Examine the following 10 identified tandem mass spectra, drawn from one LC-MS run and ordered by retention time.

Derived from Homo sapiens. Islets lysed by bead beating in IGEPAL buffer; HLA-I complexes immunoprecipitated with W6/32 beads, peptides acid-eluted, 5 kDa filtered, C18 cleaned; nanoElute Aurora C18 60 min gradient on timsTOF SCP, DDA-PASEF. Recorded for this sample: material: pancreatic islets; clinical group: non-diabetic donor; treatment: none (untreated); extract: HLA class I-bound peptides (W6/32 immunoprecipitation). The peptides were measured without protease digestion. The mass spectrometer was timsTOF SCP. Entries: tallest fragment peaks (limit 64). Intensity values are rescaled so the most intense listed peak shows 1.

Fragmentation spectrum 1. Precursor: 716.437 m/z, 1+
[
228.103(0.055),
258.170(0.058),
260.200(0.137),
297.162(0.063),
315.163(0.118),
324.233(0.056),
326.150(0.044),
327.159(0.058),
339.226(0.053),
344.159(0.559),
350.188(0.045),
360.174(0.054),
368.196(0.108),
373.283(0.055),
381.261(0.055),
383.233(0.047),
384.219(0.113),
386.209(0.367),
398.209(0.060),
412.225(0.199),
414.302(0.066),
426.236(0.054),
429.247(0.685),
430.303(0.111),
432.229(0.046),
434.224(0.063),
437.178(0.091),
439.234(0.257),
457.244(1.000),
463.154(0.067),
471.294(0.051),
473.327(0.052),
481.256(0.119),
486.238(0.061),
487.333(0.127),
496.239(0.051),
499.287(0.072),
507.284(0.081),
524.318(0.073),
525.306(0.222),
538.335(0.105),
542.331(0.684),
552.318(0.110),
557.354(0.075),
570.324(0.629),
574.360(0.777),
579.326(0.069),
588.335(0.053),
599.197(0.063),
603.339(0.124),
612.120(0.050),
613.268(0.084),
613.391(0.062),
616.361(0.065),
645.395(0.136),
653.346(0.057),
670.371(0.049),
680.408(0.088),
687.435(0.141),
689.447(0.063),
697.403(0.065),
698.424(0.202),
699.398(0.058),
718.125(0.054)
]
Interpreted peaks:
260.200 y2
373.283 y3
430.303 y4
487.333 y5
574.360 y6
645.395 y7
344.159 b5
457.244 b6
570.324 b7
326.150 b5-H2O
439.234 b6-H2O
552.318 b7-H2O
429.247 a6
542.331 a7
698.424 p-H2O
699.398 p-NH3
315.163 int. SGGL
Candidate peptides:
1. AASGGLLK (98%)
Modifications: none
Matched intensity: 60%
Backbone bonds with an ion: 7 of 7
Precursor neutral mass: 715.430 Da

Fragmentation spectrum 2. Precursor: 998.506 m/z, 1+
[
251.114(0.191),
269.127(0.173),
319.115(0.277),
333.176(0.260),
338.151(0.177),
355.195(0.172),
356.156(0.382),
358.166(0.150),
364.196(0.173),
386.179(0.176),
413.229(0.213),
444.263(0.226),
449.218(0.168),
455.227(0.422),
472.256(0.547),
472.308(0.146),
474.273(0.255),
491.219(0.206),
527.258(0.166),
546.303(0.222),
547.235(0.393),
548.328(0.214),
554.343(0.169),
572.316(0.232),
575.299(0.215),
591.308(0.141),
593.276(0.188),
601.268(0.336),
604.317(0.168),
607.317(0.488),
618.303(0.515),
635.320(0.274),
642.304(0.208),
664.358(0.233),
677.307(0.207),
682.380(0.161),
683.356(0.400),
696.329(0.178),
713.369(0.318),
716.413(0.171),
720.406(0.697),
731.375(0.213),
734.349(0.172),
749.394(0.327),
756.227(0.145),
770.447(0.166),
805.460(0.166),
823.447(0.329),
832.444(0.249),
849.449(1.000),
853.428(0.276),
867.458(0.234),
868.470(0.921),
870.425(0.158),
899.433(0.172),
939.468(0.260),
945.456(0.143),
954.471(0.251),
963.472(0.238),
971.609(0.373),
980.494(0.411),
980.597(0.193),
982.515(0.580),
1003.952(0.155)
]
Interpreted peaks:
251.114 y2
364.196 y3
527.258 y4
683.356 y5
899.433 y7
472.256 b4
635.320 b5
849.449 b7
455.227 b4-NH3
618.303 b5-NH3
731.375 b6-NH3
832.444 b7-NH3
444.263 a4
607.317 a5
980.494 p-H2O
449.218 int. ERY
Candidate peptides:
1. VSERYLTM (95%)
Modifications: none
Matched intensity: 32%
Backbone bonds with an ion: 6 of 7
Precursor neutral mass: 997.499 Da

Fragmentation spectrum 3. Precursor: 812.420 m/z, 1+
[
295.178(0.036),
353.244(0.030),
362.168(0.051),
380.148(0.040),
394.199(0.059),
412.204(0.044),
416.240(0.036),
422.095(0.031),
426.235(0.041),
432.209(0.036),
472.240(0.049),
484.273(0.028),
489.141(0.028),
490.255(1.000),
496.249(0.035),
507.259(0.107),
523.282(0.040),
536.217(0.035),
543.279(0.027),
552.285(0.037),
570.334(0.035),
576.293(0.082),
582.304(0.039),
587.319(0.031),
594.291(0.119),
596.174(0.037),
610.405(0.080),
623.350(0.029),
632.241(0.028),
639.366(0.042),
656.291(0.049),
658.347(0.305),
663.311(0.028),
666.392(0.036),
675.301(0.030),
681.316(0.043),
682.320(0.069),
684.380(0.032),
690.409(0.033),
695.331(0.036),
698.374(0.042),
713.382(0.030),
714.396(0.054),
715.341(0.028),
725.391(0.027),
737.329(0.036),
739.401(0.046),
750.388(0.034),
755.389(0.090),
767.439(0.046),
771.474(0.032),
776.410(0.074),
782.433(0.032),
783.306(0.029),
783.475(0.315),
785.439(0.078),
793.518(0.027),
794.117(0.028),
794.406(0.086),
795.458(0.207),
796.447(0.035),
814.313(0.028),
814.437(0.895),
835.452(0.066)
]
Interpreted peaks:
490.255 y5
658.347 y7
755.389 y8
507.259 b6
594.291 b7
681.316 b8
472.240 y5-H2O
543.279 y6-H2O
576.293 b7-H2O
663.311 b8-H2O
794.406 p-H2O
Candidate peptides:
1. GPPAPSSSL (95%)
Modifications: none
Matched intensity: 36%
Backbone bonds with an ion: 6 of 8
Precursor neutral mass: 811.413 Da

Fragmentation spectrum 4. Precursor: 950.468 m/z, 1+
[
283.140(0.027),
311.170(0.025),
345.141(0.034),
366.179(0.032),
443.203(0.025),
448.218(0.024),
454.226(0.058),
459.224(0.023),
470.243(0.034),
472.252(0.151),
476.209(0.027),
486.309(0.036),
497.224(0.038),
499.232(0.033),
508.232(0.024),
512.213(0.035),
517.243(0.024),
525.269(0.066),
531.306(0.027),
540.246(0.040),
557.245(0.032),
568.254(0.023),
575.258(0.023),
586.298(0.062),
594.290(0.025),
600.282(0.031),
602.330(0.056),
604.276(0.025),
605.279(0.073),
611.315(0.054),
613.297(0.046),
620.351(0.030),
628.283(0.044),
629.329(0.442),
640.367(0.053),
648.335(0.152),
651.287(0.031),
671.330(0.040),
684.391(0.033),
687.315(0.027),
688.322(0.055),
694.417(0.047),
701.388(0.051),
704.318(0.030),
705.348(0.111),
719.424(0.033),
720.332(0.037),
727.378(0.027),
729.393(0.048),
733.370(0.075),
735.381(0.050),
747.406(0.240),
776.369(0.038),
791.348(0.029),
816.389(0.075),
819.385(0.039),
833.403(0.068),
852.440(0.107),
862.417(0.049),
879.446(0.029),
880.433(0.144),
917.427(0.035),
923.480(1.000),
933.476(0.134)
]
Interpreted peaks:
629.329 y6
776.369 y7
476.209 b5
604.276 b6
705.348 b7
833.403 b8
611.315 y6-H2O
687.315 b7-H2O
688.322 b7-NH3
816.389 b8-NH3
448.218 a5
Candidate peptides:
1. SSFPGQTQV (95%)
Modifications: none
Matched intensity: 20%
Backbone bonds with an ion: 6 of 8
Precursor neutral mass: 949.461 Da

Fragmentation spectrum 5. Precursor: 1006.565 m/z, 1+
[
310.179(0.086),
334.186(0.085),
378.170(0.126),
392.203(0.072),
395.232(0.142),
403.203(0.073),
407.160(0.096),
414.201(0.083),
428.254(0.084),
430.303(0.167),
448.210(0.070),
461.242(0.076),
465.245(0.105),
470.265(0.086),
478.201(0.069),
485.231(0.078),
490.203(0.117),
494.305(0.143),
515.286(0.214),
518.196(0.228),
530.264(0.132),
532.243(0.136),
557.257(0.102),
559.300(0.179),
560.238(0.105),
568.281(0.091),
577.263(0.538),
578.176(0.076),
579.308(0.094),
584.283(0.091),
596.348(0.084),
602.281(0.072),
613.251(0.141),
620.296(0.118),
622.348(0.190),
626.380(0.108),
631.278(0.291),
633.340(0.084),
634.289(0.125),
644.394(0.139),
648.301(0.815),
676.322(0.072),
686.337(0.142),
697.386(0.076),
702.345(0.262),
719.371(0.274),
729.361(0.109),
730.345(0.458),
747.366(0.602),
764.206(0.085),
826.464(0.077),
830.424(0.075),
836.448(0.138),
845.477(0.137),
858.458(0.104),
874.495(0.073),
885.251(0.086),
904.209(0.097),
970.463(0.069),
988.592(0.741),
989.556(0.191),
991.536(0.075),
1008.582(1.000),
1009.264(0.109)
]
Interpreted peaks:
430.303 y4
836.448 y7
577.263 b5
648.301 b6
747.366 b7
560.238 b5-NH3
631.278 b6-NH3
729.361 b7-H2O
730.345 b7-NH3
620.296 a6
719.371 a7
407.160 int. YNE
414.201 int. NEAV
428.254 int. EAVK
478.201 int. YNEA
Candidate peptides:
1. GLYNEAVKI (95%)
Modifications: none
Matched intensity: 36%
Backbone bonds with an ion: 4 of 8
Precursor neutral mass: 1005.558 Da

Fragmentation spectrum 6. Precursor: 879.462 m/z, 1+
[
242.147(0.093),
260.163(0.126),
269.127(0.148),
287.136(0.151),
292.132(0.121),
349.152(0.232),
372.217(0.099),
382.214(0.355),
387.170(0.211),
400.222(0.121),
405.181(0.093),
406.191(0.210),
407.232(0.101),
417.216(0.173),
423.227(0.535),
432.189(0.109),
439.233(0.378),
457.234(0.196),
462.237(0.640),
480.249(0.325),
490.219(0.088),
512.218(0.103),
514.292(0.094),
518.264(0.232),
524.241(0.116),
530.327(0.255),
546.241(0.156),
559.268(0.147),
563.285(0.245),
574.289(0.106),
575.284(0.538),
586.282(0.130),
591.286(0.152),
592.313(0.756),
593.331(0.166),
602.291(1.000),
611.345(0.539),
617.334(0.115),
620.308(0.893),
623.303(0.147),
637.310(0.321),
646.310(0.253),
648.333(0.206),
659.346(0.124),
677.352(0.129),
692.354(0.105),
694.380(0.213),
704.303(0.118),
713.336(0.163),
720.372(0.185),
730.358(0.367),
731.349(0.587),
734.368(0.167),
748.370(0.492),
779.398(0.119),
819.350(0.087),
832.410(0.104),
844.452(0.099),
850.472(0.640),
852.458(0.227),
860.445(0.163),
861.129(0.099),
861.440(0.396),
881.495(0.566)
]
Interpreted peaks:
260.163 y2
423.227 y3
480.249 y4
593.331 y5
694.380 y6
287.136 b3
400.222 b4
620.308 b6
748.370 b7
242.147 y2-H2O
462.237 y4-H2O
677.352 y6-NH3
382.214 b4-H2O
439.233 b5-H2O
602.291 b6-H2O
730.358 b7-H2O
731.349 b7-NH3
592.313 a6
720.372 a7
861.440 p-H2O
349.152 int. GYQ
Candidate peptides:
1. GQTIGYQI (95%)
Modifications: none
Matched intensity: 50%
Backbone bonds with an ion: 6 of 7
Precursor neutral mass: 878.455 Da

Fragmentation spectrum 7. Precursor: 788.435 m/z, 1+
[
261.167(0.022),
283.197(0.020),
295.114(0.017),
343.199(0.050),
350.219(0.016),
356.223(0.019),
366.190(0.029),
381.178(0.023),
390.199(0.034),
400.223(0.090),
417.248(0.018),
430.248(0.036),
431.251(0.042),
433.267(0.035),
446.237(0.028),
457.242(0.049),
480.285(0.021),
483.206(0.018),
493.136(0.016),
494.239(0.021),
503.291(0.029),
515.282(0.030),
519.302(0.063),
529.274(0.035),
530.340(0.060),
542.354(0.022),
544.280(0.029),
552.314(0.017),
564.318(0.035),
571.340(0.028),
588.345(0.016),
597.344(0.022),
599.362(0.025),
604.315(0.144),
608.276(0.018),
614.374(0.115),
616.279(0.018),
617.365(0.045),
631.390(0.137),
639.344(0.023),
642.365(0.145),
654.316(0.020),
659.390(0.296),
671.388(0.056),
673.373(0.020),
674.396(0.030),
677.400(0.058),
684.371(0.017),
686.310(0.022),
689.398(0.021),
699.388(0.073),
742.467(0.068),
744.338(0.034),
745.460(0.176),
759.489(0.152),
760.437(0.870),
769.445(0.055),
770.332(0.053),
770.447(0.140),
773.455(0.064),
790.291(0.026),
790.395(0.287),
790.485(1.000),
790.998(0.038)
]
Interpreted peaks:
343.199 y4
400.223 y5
457.242 y6
604.315 y7
446.237 b5
642.365 b7
699.388 b8
614.374 a7
671.388 a8
Candidate peptides:
1. ALFGGPVGA (90%)
Modifications: none
Matched intensity: 14%
Backbone bonds with an ion: 6 of 8
Precursor neutral mass: 787.428 Da

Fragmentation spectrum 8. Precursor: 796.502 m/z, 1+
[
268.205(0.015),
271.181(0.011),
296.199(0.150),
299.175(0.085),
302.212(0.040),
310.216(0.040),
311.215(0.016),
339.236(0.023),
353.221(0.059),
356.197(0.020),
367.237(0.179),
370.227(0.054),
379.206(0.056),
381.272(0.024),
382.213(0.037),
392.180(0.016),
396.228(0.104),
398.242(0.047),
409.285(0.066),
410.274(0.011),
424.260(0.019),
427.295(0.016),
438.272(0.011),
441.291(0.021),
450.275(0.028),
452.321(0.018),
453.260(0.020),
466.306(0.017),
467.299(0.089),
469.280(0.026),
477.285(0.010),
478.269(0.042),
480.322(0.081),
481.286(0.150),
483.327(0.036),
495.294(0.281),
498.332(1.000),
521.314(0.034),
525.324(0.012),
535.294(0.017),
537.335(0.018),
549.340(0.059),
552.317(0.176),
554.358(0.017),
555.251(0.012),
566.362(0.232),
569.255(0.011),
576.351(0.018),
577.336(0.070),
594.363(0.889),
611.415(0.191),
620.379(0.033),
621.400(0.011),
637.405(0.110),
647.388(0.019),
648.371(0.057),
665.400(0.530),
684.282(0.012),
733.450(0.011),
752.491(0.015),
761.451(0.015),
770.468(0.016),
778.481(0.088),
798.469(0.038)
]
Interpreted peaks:
302.212 y3
498.332 y5
611.415 y6
299.175 b3
396.228 b4
495.294 b5
594.363 b6
665.400 b7
379.206 b4-NH3
477.285 b5-H2O
478.269 b5-NH3
576.351 b6-H2O
577.336 b6-NH3
647.388 b7-H2O
648.371 b7-NH3
271.181 a3
467.299 a5
566.362 a6
637.405 a7
778.481 p-H2O
296.199 int. PVV
310.216 int. LPV
367.237 int. PVVA
409.285 int. LPVV
438.272 int. QLPV
311.215 int. LPV 13C
Candidate peptides:
1. GQLPVVAI (90%)
Modifications: none
Matched intensity: 78%
Backbone bonds with an ion: 6 of 7
Precursor neutral mass: 795.495 Da

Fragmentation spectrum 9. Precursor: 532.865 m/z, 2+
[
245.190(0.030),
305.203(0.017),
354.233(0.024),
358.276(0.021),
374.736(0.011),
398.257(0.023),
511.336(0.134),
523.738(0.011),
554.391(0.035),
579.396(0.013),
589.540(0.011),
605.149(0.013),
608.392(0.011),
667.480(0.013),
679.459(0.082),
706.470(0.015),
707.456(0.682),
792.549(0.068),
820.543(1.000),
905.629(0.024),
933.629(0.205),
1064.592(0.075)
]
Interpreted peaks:
245.190 y2
358.276 y3
554.391 y5
667.480 y6
398.257 b3
511.336 b4
608.392 b5
707.456 b6
354.233 b6²⁺
820.543 b7
933.629 b8
679.459 a6
792.549 a7
905.629 a8
Candidate peptides:
1. RQLLPVLLL (95%)
Modifications: none
Matched intensity: 93%
Backbone bonds with an ion: 6 of 8
Precursor neutral mass: 1063.715 Da

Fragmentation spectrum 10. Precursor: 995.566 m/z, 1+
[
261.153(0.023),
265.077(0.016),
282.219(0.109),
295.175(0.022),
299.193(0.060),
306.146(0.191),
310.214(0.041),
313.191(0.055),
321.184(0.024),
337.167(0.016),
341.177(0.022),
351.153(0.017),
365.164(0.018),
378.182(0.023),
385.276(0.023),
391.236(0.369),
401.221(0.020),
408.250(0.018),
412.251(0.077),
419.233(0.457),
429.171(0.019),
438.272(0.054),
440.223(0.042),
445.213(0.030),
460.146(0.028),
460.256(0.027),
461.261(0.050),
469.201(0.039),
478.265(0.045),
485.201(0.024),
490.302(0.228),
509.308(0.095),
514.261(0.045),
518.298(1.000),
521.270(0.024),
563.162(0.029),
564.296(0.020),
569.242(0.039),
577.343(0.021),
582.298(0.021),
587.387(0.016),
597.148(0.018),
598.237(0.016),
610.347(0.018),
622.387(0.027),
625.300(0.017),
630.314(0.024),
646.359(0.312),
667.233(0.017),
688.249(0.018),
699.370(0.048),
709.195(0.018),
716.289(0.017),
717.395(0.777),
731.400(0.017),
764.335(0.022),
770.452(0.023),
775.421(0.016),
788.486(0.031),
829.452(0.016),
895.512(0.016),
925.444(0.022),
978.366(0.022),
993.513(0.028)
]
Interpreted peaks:
478.265 y4
577.343 y5
306.146 b3
419.233 b4
518.298 b5
646.359 b6
717.395 b7
460.256 y4-H2O
770.452 y7-NH3
401.221 b4-H2O
391.236 a4
490.302 a5
310.214 int. PLV
313.191 int. QAI
412.251 int. LVQA
438.272 int. PLVQ
509.308 int. PLVQA
622.387 int. PLVQAI
Candidate peptides:
1. (-17.03)-QPPLVQAIF (90%)
Modifications: cyclisation to pyroglutamate on the N-terminus
Matched intensity: 76%
Backbone bonds with an ion: 5 of 8
Precursor neutral mass: 994.559 Da